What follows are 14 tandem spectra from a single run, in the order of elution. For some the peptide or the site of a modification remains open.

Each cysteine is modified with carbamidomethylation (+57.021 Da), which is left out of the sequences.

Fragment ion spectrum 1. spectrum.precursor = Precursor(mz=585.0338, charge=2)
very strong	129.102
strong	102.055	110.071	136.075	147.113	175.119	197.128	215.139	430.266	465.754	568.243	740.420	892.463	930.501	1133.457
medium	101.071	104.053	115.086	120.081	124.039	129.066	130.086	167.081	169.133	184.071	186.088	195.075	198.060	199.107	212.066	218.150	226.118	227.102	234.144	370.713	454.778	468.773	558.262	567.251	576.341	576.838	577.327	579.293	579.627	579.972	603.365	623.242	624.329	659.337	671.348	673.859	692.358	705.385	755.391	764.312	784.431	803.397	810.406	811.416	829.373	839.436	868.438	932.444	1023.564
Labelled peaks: none made
Match: unidentified

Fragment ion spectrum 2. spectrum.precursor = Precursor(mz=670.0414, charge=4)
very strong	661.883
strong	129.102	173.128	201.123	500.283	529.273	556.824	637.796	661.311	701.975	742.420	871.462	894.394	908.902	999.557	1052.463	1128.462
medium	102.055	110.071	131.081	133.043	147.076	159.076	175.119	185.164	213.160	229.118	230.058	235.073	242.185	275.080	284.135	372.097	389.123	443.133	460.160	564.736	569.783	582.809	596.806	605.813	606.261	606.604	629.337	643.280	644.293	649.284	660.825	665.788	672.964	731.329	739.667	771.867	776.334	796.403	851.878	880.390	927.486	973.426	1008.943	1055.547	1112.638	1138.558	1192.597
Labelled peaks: none made
Match: unidentified
Several fragments fit a peptide of similar m/z: EVIKEIQTAGPR (2+), giving 175.119: y1, 229.118: b2, 629.337: y6, 742.420: y7, 871.462: y8, 999.557: y9, 1112.638: y10

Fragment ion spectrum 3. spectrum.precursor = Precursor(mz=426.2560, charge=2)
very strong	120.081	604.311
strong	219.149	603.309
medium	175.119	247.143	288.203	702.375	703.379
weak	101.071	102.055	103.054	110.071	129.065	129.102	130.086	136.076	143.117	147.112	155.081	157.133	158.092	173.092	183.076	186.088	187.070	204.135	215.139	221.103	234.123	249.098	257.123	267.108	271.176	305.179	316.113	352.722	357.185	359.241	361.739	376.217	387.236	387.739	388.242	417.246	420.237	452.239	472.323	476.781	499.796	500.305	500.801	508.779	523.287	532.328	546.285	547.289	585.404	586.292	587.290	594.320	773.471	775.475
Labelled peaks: none made
Match: unidentified

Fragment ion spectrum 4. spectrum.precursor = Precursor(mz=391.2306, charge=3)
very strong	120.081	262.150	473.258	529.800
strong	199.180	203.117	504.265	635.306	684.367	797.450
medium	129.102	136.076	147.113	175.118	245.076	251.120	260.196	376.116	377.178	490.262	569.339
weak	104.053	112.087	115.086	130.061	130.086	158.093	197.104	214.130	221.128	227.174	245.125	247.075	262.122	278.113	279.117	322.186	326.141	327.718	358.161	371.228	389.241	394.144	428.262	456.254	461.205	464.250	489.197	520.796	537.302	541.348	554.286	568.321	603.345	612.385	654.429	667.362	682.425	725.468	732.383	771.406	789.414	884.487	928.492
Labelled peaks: 175.118: y1, 262.150: y2, 377.178: y3, 490.262: y4, 603.345: y5, 732.383: y6, 473.258: y8(2+), 529.800: y9(2+), 227.174: b2, 569.339: b5, 682.425: b6, 158.093: y1-NH3, 245.125: y2-NH3, 464.250: y8-H2O(2+), 520.796: y9-H2O(2+), 199.180: a2, 541.348: a5, 654.429: a6, 214.130: internal-GR, 456.254: internal-IGRE, 112.087: imm(R-NH3)
Match: IIGREILDSR
Confidence in the match: 99%
Other candidates: -
Modifications: none
Chemical formula: C50H90N16O16
Cleavages seen: 8 of 9
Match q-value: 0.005
Taxon: Bacteroides intestinalis
Order taken from the database: G3-R4

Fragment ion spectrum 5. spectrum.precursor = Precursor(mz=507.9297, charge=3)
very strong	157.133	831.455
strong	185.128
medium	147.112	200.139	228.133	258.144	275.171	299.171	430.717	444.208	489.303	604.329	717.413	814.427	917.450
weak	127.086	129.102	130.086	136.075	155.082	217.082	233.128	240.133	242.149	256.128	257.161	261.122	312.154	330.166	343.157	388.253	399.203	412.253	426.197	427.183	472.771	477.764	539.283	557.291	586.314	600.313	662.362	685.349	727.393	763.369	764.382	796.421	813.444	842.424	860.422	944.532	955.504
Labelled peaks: none made
Match: no confident match
Several fragments fit a peptide of similar m/z: AINLDTIQK (2+), giving 147.112: y1, 185.128: b2, 275.171: y2, 299.171: b3, 388.253: y3, 412.253: b4, 489.303: y4, 604.329: y5, 717.413: y6, 831.455: y7

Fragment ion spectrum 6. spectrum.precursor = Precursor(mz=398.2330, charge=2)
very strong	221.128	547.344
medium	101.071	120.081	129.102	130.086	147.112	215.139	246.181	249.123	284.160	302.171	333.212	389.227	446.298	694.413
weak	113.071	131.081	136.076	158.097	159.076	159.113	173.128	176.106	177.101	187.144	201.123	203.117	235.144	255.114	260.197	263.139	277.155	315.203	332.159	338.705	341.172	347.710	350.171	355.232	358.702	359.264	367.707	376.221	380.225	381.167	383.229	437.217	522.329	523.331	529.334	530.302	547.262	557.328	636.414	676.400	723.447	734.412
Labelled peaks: 147.112: y1, 246.181: y2, 333.212: y3, 446.298: y4, 547.344: y5, 694.413: y6, 347.710: y6(2+), 249.123: b2, 350.171: b3, 129.102: y1-H2O, 130.086: y1-NH3, 315.203: y3-H2O, 215.139: y4-NH3(2+), 529.334: y5-H2O, 676.400: y6-H2O, 338.705: y6-H2O(2+), 332.159: b3-H2O, 221.128: a2, 389.227: parent-H2O(2+), 173.128: internal-IS-CO, 201.123: internal-IS, 284.160: internal-TIS-H2O, 302.171: internal-TIS, 120.081: imm(F)
Match: TFTISVK
Confidence in the match: 95%
Other candidates: -
Modifications: none
Chemical formula: C37H62N8O11
Cleavages seen: 6 of 6
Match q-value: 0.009
Order taken from the database: none

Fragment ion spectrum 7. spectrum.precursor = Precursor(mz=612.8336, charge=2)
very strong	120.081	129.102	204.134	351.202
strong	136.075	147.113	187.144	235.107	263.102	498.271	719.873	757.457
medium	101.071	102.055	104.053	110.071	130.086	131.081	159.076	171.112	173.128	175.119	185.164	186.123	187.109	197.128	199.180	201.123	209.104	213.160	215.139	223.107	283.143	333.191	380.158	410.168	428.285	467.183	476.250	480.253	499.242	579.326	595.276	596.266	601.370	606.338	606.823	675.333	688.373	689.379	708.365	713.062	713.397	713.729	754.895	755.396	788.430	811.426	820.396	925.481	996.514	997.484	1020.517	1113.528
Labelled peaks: none made
Match: none found

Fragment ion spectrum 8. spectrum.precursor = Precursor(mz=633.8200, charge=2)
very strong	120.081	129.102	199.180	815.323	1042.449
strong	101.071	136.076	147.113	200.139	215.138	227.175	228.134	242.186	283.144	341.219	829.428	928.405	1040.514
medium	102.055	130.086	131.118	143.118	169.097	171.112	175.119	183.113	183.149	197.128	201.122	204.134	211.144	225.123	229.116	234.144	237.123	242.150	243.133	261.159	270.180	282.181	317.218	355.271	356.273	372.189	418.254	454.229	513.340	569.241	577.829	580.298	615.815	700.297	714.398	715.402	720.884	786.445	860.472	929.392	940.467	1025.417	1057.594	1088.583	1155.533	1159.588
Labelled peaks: none made
Match: unknown

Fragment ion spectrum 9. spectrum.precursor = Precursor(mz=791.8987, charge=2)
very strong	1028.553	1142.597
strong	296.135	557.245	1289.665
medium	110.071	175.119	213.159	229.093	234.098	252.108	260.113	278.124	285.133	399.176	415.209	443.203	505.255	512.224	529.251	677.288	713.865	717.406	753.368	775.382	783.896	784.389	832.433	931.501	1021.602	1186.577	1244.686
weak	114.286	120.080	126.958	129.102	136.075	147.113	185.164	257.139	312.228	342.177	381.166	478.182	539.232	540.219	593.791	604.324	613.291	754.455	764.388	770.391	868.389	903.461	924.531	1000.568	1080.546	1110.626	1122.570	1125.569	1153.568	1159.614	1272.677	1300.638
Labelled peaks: none made
Match: no confident match

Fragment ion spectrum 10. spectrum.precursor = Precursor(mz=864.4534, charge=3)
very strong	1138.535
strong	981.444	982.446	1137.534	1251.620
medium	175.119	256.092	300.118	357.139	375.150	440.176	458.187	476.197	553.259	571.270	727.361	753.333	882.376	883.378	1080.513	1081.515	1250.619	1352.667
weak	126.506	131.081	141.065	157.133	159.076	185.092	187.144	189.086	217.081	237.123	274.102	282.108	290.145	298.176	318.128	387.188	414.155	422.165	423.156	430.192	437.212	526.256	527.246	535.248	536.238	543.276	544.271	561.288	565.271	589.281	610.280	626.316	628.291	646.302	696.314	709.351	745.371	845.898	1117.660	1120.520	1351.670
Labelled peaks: none made
Match: none found
Several fragments fit a peptide of similar m/z: GTDTTIGVVEGMQFDR (2+), giving 159.076: b2, 175.119: y1, 274.102: b3, 290.145: y2, 375.150: b4, 437.212: y3, 476.197: b5, 565.271: y4, 589.281: b6, 646.302: b7, 696.314: y5, 745.371: b8, 753.333: y6, 882.376: y7, 981.444: y8, 1080.513: y9, 1137.534: y10, 1250.619: y11, 1351.670: y12

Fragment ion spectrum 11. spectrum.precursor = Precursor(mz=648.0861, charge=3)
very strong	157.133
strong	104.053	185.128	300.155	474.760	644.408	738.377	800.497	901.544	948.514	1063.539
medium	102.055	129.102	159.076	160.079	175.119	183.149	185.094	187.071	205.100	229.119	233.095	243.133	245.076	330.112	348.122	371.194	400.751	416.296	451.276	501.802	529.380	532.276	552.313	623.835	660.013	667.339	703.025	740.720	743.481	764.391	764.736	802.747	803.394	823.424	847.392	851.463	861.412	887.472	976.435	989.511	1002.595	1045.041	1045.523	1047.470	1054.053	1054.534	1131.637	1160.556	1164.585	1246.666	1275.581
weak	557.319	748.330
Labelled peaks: none made
Match: none found
Several fragments fit a peptide of similar m/z: ALDALEGFKGDNIDETTGVDIIKR (4+), giving 175.119: y1, 185.128: b2, 300.155: b3, 371.194: b4, 416.296: y3, 529.380: y4, 644.408: y5, 743.481: y6, 800.497: y7, 901.544: y8, 1002.595: y9, 1131.637: y10, 1246.666: y11

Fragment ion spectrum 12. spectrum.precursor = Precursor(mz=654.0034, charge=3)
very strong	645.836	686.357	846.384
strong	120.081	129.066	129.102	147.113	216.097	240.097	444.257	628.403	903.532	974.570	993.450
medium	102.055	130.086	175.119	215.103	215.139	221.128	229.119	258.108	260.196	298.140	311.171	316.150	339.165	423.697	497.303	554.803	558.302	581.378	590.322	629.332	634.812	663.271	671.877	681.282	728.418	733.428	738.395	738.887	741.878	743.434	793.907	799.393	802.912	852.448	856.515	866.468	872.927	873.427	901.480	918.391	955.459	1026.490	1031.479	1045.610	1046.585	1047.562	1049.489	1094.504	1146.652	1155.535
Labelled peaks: none made
Match: unknown

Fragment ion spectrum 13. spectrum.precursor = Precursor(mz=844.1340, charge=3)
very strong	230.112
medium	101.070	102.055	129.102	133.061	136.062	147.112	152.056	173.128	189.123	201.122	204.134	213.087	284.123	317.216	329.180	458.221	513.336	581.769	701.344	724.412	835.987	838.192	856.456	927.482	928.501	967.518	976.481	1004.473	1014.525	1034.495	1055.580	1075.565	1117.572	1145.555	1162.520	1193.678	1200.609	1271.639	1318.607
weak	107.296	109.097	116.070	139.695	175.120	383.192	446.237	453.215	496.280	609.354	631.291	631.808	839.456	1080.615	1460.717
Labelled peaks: none made
Match: no peptide assigned

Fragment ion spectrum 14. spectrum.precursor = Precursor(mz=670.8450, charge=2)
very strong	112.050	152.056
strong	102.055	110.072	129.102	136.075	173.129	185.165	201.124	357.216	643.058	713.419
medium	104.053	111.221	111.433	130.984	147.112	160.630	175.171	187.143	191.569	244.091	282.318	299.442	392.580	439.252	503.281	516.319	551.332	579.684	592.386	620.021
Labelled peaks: none made
Match: unidentified

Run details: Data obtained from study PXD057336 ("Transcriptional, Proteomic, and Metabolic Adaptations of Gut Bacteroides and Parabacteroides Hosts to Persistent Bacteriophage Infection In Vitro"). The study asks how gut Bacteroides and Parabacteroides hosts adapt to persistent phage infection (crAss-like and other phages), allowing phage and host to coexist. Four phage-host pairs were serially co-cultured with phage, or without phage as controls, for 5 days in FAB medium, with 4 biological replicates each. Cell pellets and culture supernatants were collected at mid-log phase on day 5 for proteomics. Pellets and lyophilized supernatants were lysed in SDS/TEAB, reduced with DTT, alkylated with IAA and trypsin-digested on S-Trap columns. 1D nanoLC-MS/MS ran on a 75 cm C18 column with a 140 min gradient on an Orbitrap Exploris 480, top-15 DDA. Enzyme: trypsin. MS/MS on Orbitrap Exploris 480, fragmentation by HCD.